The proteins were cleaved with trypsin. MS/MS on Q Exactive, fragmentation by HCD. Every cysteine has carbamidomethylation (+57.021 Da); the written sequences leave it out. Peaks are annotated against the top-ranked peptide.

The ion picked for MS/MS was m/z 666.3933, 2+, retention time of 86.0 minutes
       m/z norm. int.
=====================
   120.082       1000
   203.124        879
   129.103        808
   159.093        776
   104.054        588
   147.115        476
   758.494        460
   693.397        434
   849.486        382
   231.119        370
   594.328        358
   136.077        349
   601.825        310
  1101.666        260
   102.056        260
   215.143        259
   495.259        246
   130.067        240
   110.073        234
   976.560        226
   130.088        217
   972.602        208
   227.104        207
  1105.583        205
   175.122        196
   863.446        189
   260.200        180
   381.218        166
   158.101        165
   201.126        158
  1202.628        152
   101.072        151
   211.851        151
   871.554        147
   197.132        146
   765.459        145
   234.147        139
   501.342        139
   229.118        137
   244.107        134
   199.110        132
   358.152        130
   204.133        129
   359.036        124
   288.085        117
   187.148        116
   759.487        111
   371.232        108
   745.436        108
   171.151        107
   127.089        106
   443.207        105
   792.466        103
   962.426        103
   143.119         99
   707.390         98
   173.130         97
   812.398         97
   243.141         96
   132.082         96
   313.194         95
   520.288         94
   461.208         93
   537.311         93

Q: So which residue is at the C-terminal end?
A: K (lysine).

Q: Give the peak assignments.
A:
mz,ion
147.115,y1
260.200,y2
501.342,y4
758.494,y7
871.554,y8
972.602,y9
1101.666,y10
231.119,b2
461.208,b4
129.103,y1-18
130.088,y1-17
371.232,y3-17
443.207,b4-18
203.124,a2
101.072,imm(Q)
102.056,imm(E)
104.054,imm(M)

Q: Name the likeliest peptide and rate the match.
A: MVETLGTVLQLK
Confidence in the match: confident
Alternative assignments: n/a

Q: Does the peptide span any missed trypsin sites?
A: No missed sites.

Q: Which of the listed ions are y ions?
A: y1, y2, y4, y7, y8, y9 and y10.

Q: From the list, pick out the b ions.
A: b2 and b4.